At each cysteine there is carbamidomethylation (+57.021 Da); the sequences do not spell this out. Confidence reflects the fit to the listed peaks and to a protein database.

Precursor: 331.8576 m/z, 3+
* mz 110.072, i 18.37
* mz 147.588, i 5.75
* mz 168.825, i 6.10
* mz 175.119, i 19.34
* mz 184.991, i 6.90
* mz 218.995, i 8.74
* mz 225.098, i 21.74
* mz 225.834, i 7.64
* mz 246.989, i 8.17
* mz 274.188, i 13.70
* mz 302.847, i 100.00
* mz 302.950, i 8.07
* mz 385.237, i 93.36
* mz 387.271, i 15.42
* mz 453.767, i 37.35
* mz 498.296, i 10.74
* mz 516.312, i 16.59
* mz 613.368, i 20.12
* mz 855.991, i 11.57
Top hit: SHRPELVR
Confidence: firm, 99%
Other candidates: none
Modified residues: none
Mass error: -0.6 ppm
Explained intensity: 83%
Observed mass: 992.551 Da
Stretches of unproven order: none
Matched peaks:
| m/z | ion |
|---|---|
| 110.07 | H immonium |
| 175.12 | y1 |
| 225.10 | b2 |
| 274.19 | y2 |
| 302.85 | y7 3+ |
| 385.24 | y6 2+ |
| 387.27 | y3 |
| 453.77 | y7 2+ |
| 516.31 | y4 |
| 613.37 | y5 |

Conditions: Sample origin: Homo sapiens. Fragmentation: HCD.